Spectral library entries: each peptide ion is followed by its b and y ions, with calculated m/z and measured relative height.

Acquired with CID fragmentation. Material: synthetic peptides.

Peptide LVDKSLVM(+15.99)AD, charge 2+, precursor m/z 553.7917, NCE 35
<pre>
894.424	1.000 y8
755.466	0.860 b7
487.273	0.747 b9++
902.502	0.616 b8
451.186	0.576 y4
451.754	0.576 b8++
352.117	0.502 y3
656.398	0.337 b6
213.160	0.198 b2
205.082	0.159 y2
456.282	0.092 b4
651.302	0.089 y6
779.397	0.066 y7
543.314	0.049 b5
328.187	0.048 b3
564.270	0.043 y5
973.539	0.036 b9
993.492	0.034 y9
497.250	0.027 y9++
378.237	0.004 b7++
272.160	0.001 b5++
390.202	0.001 y7++
</pre>

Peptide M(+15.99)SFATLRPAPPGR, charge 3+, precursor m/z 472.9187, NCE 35
<pre>
591.841	1.000 y11++
518.307	0.967 y10++
635.357	0.295 y12++
482.788	0.284 y9++
594.336	0.258 y6
432.264	0.243 y8++
412.210	0.224 b7++
593.308	0.188 b11++
382.143	0.163 b3
235.075	0.162 b2
375.722	0.118 y7++
426.246	0.111 y4
453.180	0.081 b4
297.672	0.073 y6++
496.255	0.043 b9++
213.627	0.034 y4++
329.193	0.032 y3
175.119	0.031 y1
497.283	0.029 y5
554.228	0.029 b5
667.312	0.019 b6
823.413	0.016 b7
249.145	0.008 y5++
232.140	0.005 y2
750.437	0.005 y7
991.503	0.003 b9
165.100	0.002 y3++
863.521	0.001 y8
1088.556	0.001 b10
1035.606	0.001 y10
</pre>

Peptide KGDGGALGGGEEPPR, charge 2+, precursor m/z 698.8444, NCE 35
<pre>
1028.464	1.000 b12
369.224	0.962 y3
599.315	0.885 b7
798.374	0.851 y8
1096.538	0.519 y12
911.458	0.485 y9
498.267	0.301 y4
899.422	0.294 b11
1268.587	0.280 y14
741.353	0.279 y7
684.331	0.216 y6
634.797	0.210 y14++
301.151	0.183 b3
982.495	0.145 y10
656.336	0.135 b8
486.231	0.119 b6
1211.565	0.112 y13
627.310	0.101 y5
1039.517	0.098 y11
606.286	0.091 y13++
713.358	0.063 b9
611.789	0.058 b14++
1125.517	0.053 b13
415.194	0.050 b5
272.172	0.045 y2
456.233	0.041 y9++
770.379	0.040 b10
563.262	0.038 b13++
358.172	0.029 b4
371.180	0.029 y7++
491.751	0.028 y10++
450.215	0.028 b11++
357.182	0.025 b9++
520.262	0.018 y11++
300.161	0.016 b7++
1222.570	0.015 b14
</pre>

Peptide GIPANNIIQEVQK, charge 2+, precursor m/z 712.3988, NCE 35
<pre>
627.346	1.000 y11++
744.425	0.039 y6
631.341	0.022 y5
503.282	0.018 y4
1253.685	0.016 y11
1085.595	0.014 y9
680.373	0.014 b7
921.515	0.011 b9
1149.626	0.011 b11
793.457	0.010 b8
971.552	0.009 y8
1277.685	0.009 b12
857.509	0.009 y7
374.240	0.008 y3
1050.558	0.007 b10
275.171	0.005 y2
567.289	0.004 b6
1156.632	0.004 y10
339.203	0.003 b4
453.246	0.003 b5
268.166	0.001 b3
543.301	0.001 y9++
486.280	0.001 y8++
</pre>

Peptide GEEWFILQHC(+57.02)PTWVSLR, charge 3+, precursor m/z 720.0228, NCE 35
<pre>
698.861	1.000 y11++
699.319	1.000 b11++
828.938	0.958 y13++
921.977	0.666 y14++
986.499	0.414 y15++
474.303	0.393 y4
578.290	0.374 y9++
755.403	0.281 y12++
649.262	0.265 b5
762.346	0.264 b6
660.383	0.261 y5
642.319	0.249 y10++
858.483	0.237 y7
842.882	0.225 b13++
875.430	0.190 b7
502.193	0.155 b4
892.417	0.140 b14++
749.843	0.133 b12++
375.235	0.126 y3
650.793	0.124 b10++
1003.488	0.106 b8
316.114	0.103 b3
570.777	0.094 b9++
509.761	0.089 y8++
761.430	0.081 y6
429.745	0.072 y7++
1140.547	0.058 b9
1018.514	0.044 y8
1300.578	0.043 b10
288.203	0.033 y2
992.475	0.030 b16++
935.933	0.021 b15++
330.695	0.019 y5++
381.219	0.014 y6++
1155.573	0.012 y9
1498.678	0.006 b12
1283.631	0.006 y10
237.655	0.006 y4++
1396.715	0.002 y11
</pre>

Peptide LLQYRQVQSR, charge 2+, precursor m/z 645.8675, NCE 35
<pre>
515.296	1.000 b8++
617.337	0.985 y5
1029.584	0.798 b8
901.525	0.784 b7
1116.616	0.491 b9
489.278	0.484 y4
390.210	0.430 y3
674.398	0.388 b5
355.234	0.335 b3
468.754	0.238 y7++
227.175	0.228 b2
802.457	0.226 b6
532.783	0.224 y8++
262.151	0.190 y2
589.325	0.147 y9++
387.222	0.123 y6++
451.266	0.085 b7++
558.812	0.076 b9++
773.438	0.058 y6
936.501	0.048 y7
518.297	0.028 b4
1064.560	0.028 y8
309.172	0.013 y5++
1177.644	0.008 y9
</pre>

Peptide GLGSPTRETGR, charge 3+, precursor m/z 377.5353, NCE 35
<pre>
480.746	1.000 y9++
408.720	0.108 y7++
171.113	0.088 b2
315.166	0.032 b4
452.236	0.028 y8++
360.193	0.006 y6++
228.134	0.005 b3
335.188	0.002 b7++
333.188	0.002 y3
462.231	0.001 y4
450.233	0.001 b9++
309.670	0.001 y5++
232.140	0.001 y2
175.119	0.001 y1
412.219	0.001 b5
513.267	0.001 b6
537.289	0.001 y10++
478.743	0.001 b10++
167.098	0.001 y3++
</pre>

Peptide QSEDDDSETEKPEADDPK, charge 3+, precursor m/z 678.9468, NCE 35
<pre>
244.166	1.000 y2
896.337	0.863 b16++
845.850	0.664 y15++
730.823	0.636 y13++
788.336	0.632 y14++
771.352	0.359 y7
565.272	0.281 y10++
910.371	0.261 y16++
673.310	0.245 y12++
629.794	0.202 y11++
450.227	0.196 y8++
953.887	0.122 y17++
386.180	0.109 y7++
575.194	0.073 b5
359.193	0.063 y3
545.257	0.063 y5
514.748	0.061 y9++
838.824	0.047 b15++
899.447	0.030 y8
1136.386	0.025 b10
474.219	0.023 y4
944.864	0.023 b17++
690.221	0.021 b6
216.098	0.018 b2
906.296	0.017 b8
460.167	0.016 b4
777.253	0.015 b7
781.310	0.015 b14++
1264.481	0.013 b11
1007.344	0.011 b9
345.140	0.008 b3
674.299	0.007 y6
1129.537	0.005 y10
1028.490	0.005 y9
1361.534	0.002 b12
273.132	0.001 y5++
</pre>

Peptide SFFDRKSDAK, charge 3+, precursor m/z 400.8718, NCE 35
<pre>
492.233	1.000 b8++
218.150	0.798 y2
352.706	0.512 y6++
235.108	0.282 b2
557.288	0.136 y9++
497.203	0.118 b4
382.176	0.074 b3
147.113	0.054 y1
420.209	0.053 y4
548.304	0.045 y5
527.751	0.034 b9++
434.719	0.017 b7++
653.304	0.011 b5
333.177	0.008 y3
274.656	0.008 y5++
391.203	0.005 b6++
781.399	0.005 b6
327.156	0.003 b5++
704.405	0.001 y6
868.431	0.001 b7
819.432	0.001 y7
167.092	0.001 y3++
966.500	0.001 y8
983.458	0.001 b8
</pre>

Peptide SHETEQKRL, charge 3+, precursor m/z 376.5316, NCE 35
<pre>
452.248	1.000 y7++
225.098	0.511 b2
354.141	0.292 b3
272.682	0.284 y4++
584.231	0.268 b5
387.727	0.226 y6++
416.298	0.167 y3
288.203	0.125 y2
520.778	0.092 y8++
544.357	0.092 y4
455.188	0.072 b4
356.648	0.060 b6++
498.746	0.047 b8++
337.203	0.045 y5++
228.098	0.037 b4++
132.102	0.030 y1
292.619	0.016 b5++
673.399	0.013 y5
712.290	0.007 b6
774.447	0.003 y6
113.053	0.003 b2++
840.385	0.003 b7
</pre>

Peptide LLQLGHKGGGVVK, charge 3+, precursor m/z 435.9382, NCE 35
<pre>
540.320	1.000 y11++
596.862	0.204 y12++
476.290	0.130 y10++
419.748	0.123 y9++
355.234	0.115 b3
227.175	0.103 b2
516.314	0.059 y6
580.351	0.051 b12++
424.261	0.043 b8++
322.708	0.031 y7++
391.238	0.020 y8++
468.318	0.019 b4
395.750	0.017 b7++
402.271	0.015 y4
644.409	0.013 y7
147.113	0.012 y1
662.398	0.008 b6
459.293	0.008 y5
838.489	0.007 y9
246.181	0.005 y2
345.250	0.003 y3
481.283	0.002 b10++
173.128	0.002 y3++
781.468	0.002 y8
951.573	0.001 y10
790.493	0.001 b7
1060.626	0.001 b11
230.150	0.001 y5++
847.515	0.001 b8
904.536	0.001 b9
961.558	0.001 b10
</pre>

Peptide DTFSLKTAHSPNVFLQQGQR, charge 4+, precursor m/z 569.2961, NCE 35
<pre>
773.388	1.000 b14++
699.854	0.662 b13++
488.258	0.355 y4
488.272	0.355 y8++
829.930	0.352 b15++
616.316	0.267 y5
360.199	0.265 y3
596.309	0.155 b16+++
893.960	0.120 b16++
729.400	0.112 y6
650.320	0.097 b12++
365.204	0.075 y6++
308.662	0.045 y5++
545.294	0.034 y9++
686.701	0.026 y18+++
692.361	0.026 b6
466.905	0.022 b13+++
501.256	0.020 b9++
528.274	0.019 y14+++
303.178	0.018 y2
175.119	0.018 y1
438.738	0.017 y7++
637.678	0.016 y17+++
244.632	0.016 y4++
637.336	0.014 y11++
451.182	0.013 b4
608.667	0.013 y16+++
705.865	0.012 y12++
593.299	0.011 b11++
494.592	0.010 y13+++
793.409	0.010 b7
741.384	0.009 y13++
593.820	0.009 y10++
720.383	0.008 y19+++
432.727	0.007 b8++
217.082	0.007 b2
876.469	0.007 y7
364.150	0.006 b3
397.208	0.004 b7++
864.446	0.004 b8
957.989	0.003 b17++
363.517	0.003 b10+++
1001.505	0.002 b9
791.908	0.002 y14++
986.500	0.002 b18++
1088.537	0.001 b10
912.497	0.001 y16++
975.537	0.001 y8
1089.580	0.001 y9
180.603	0.001 y3++
564.266	0.001 b5
1186.633	0.001 y10
1398.701	0.001 b13
1029.548	0.001 y18++
1050.529	0.001 b19++
1299.633	0.001 b12
1410.724	0.001 y12
1273.665	0.001 y11
</pre>

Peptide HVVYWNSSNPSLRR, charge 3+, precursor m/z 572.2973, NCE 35
<pre>
739.879	1.000 y12++
789.413	0.270 y13++
690.344	0.144 y11++
237.135	0.087 b2
608.813	0.041 y10++
770.886	0.016 b13++
499.266	0.013 b4
336.203	0.011 b3
515.773	0.010 y9++
628.389	0.009 y5
314.698	0.008 y5++
444.304	0.008 y3
685.346	0.007 b5
799.389	0.006 b6
487.230	0.005 b8++
415.236	0.005 y7++
458.752	0.004 y8++
531.336	0.004 y4
175.119	0.004 y1
400.198	0.003 b6++
343.176	0.003 b5++
371.720	0.002 y6++
1087.496	0.002 b9
886.421	0.001 b7
973.453	0.001 b8
166.114	0.001 y2++
829.464	0.001 y7
331.220	0.001 y2
916.496	0.001 y8
636.294	0.001 b11++
1030.539	0.001 y9
266.172	0.001 y4++
250.137	0.001 b4++
168.605	0.001 b3++
1384.664	0.001 b12
1379.682	0.001 y11
</pre>